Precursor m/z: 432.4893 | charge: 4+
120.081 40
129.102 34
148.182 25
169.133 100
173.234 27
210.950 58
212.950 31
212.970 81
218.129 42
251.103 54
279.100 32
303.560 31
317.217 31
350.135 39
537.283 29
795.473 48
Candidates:
1. DYAVSTVPVVDALHLK [0.60]
Observed mass: 1725.928 Da
Assigned peaks: 129.102 -> y1-H2O, 251.103 -> a2, 279.100 -> b2, 350.135 -> b3, 795.473 -> y7

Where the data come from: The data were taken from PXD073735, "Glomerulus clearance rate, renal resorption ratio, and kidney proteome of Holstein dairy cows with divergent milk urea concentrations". The origin of the sample is Bos taurus. Recorded for this sample: strain: German Holstein; material: kidney cortex and medulla; medium: total mixed ration, 15% crude protein. Protease: trypsin. The mass spectrometer used for acquisition was Q Exactive HF.